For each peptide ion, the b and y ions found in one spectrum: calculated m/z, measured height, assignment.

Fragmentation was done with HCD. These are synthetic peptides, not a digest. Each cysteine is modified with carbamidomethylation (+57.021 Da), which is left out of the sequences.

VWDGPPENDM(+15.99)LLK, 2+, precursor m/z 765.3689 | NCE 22
- peak 147.113 0.099 y(1)
- peak 260.197 0.040 y(2)
- peak 286.155 0.645 b(2)
- peak 373.281 0.018 y(3)
- peak 401.182 0.404 b(3)
- peak 458.203 0.296 b(4)
- peak 520.316 0.015 y(4)
- peak 536.771 0.410 y(9)^2+
- peak 555.256 0.048 b(5)
- peak 565.282 0.122 y(10)^2+
- peak 622.795 0.262 y(11)^2+
- peak 635.343 0.017 y(5)
- peak 715.835 0.377 y(12)^2+
- peak 749.386 0.069 y(6)
- peak 781.352 0.020 b(7)
- peak 878.429 0.017 y(7)
- peak 975.482 0.213 y(8)
- peak 1010.421 0.012 b(9)
- peak 1072.534 0.565 y(9)
- peak 1129.556 0.575 y(10)
- peak 1244.583 1.000 y(11)
- peak 1270.541 0.018 b(11)
- peak 1383.625 0.080 b(12)

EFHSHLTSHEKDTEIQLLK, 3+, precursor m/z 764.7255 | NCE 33
- peak 147.113 1.000 y(1)
- peak 260.197 0.794 y(2)
- peak 373.281 0.276 y(3)
- peak 414.177 0.811 b(3)
- peak 501.209 0.251 b(4)
- peak 501.340 0.113 y(4)
- peak 603.270 0.144 b(10)^2+
- peak 614.424 0.142 y(5)
- peak 638.268 0.111 b(5)
- peak 667.318 0.353 b(11)^2+
- peak 677.372 0.129 y(11)^2+
- peak 720.888 0.132 y(12)^2+
- peak 724.831 0.124 b(12)^2+
- peak 751.352 0.144 b(6)
- peak 771.412 0.248 y(13)^2+
- peak 827.954 0.320 y(14)^2+
- peak 839.876 0.449 b(14)^2+
- peak 844.514 0.352 y(7)
- peak 852.400 0.109 b(7)
- peak 940.000 0.723 y(16)^2+
- peak 959.541 0.560 y(8)
- peak 1016.990 0.241 b(17)^2+
- peak 1087.636 0.471 y(9)
- peak 1216.678 0.350 y(10)

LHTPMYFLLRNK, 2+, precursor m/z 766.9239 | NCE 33
- peak 147.113 0.092 y(1)
- peak 251.150 1.000 b(2)
- peak 261.156 0.016 y(2)
- peak 352.198 0.469 b(3)
- peak 417.257 0.028 y(3)
- peak 530.341 0.025 y(4)
- peak 591.329 0.045 y(9)^2+
- peak 641.852 0.069 y(10)^2+
- peak 643.425 0.026 y(5)
- peak 693.871 0.030 b(11)^2+
- peak 710.382 0.028 y(11)^2+
- peak 790.493 0.046 y(6)
- peak 953.557 0.078 y(7)
- peak 1084.597 0.041 y(8)
- peak 1181.650 0.788 y(9)
- peak 1282.698 0.309 y(10)
- peak 1386.735 0.026 b(11)

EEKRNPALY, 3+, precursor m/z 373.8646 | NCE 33
- peak 182.081 1.000 y(1)
- peak 259.092 0.034 b(2)
- peak 295.165 0.053 y(2)
- peak 329.169 0.019 b(5)^2+
- peak 377.696 0.014 b(6)^2+
- peak 413.214 0.057 b(7)^2+
- peak 469.756 0.020 b(8)^2+
- peak 543.289 0.031 b(4)
- peak 657.331 0.119 b(5)
- peak 754.384 0.027 b(6)
- peak 825.421 0.104 b(7)

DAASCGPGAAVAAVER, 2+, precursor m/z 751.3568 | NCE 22
- peak 175.119 0.060 y(1)
- peak 187.071 0.095 b(2)
- peak 258.108 0.200 b(3)
- peak 304.162 0.196 y(2)
- peak 345.140 0.194 b(4)
- peak 403.230 0.135 y(3)
- peak 470.764 0.069 y(10)^2+
- peak 474.267 0.180 y(4)
- peak 499.275 0.073 y(11)^2+
- peak 505.171 0.161 b(5)
- peak 545.304 0.343 y(5)
- peak 562.193 0.204 b(6)
- peak 579.290 0.347 y(12)^2+
- peak 622.806 0.752 y(13)^2+
- peak 644.373 0.240 y(6)
- peak 658.325 0.392 y(14)^2+
- peak 693.843 0.030 y(15)^2+
- peak 715.410 0.442 y(7)
- peak 716.267 0.051 b(8)
- peak 786.447 0.117 y(8)
- peak 787.304 0.178 b(9)
- peak 843.468 0.054 y(9)
- peak 858.341 0.115 b(10)
- peak 940.521 0.824 y(10)
- peak 957.409 0.161 b(11)
- peak 997.543 1.000 y(11)
- peak 1028.447 0.099 b(12)
- peak 1099.484 0.078 b(13)
- peak 1157.573 0.382 y(12)
- peak 1198.552 0.096 b(14)
- peak 1244.605 0.180 y(13)
- peak 1315.642 0.012 y(14)
- peak 1327.595 0.032 b(15)

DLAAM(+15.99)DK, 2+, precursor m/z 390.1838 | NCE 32
- peak 147.113 0.279 y(1)
- peak 229.118 0.383 b(2)
- peak 262.140 0.327 y(2)
- peak 409.175 0.225 y(3)
- peak 480.212 0.429 y(4)
- peak 551.249 1.000 y(5)

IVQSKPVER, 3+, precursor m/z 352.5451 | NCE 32
- peak 175.119 0.330 y(1)
- peak 213.160 0.036 b(2)
- peak 250.645 0.059 y(4)^2+
- peak 304.162 0.058 y(2)
- peak 358.208 0.014 y(6)^2+
- peak 403.230 0.098 y(3)
- peak 471.772 0.017 y(8)^2+
- peak 500.283 1.000 y(4)
- peak 628.378 0.125 y(5)
- peak 715.410 0.328 y(6)
- peak 843.468 0.026 y(7)

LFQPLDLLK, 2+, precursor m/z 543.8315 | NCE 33
- peak 147.113 0.095 y(1)
- peak 260.197 0.070 y(2)
- peak 261.160 0.209 b(2)
- peak 349.726 0.023 y(6)^2+
- peak 373.281 0.091 y(3)
- peak 389.218 0.060 b(3)
- peak 487.289 0.008 y(8)^2+
- peak 488.308 0.109 y(4)
- peak 601.392 0.066 y(5)
- peak 698.445 1.000 y(6)
- peak 714.382 0.014 b(6)
- peak 826.503 0.160 y(7)
- peak 973.572 0.077 y(8)

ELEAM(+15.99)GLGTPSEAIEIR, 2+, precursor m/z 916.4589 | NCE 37
- peak 175.119 0.256 y(1)
- peak 243.134 0.195 b(2)
- peak 288.203 0.418 y(2)
- peak 372.177 0.121 b(3)
- peak 417.246 0.120 y(3)
- peak 443.214 0.060 b(4)
- peak 457.751 0.015 y(8)^2+
- peak 530.330 0.061 y(4)
- peak 601.367 0.245 y(5)
- peak 647.271 0.020 b(6)
- peak 730.409 0.062 y(6)
- peak 817.441 0.074 y(7)
- peak 914.494 1.000 y(8)
- peak 1015.542 0.155 y(9)
- peak 1072.563 0.935 y(10)
- peak 1185.647 0.137 y(11)
- peak 1242.669 0.431 y(12)
- peak 1389.704 0.026 y(13)
- peak 1460.741 0.010 y(14)

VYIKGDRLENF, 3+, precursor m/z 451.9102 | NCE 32
- peak 166.086 0.643 y(1)
- peak 263.139 1.000 b(2)
- peak 376.223 0.054 b(3)
- peak 416.737 0.099 b(7)^2+
- peak 489.754 0.235 y(8)^2+
- peak 537.801 0.233 b(9)^2+
- peak 594.822 0.286 b(10)^2+
- peak 627.828 0.091 y(10)^2+
- peak 678.357 0.060 y(5)
- peak 850.405 0.587 y(7)
- peak 978.500 0.386 y(8)
- peak 1074.594 0.088 b(9)
- peak 1091.584 0.080 y(9)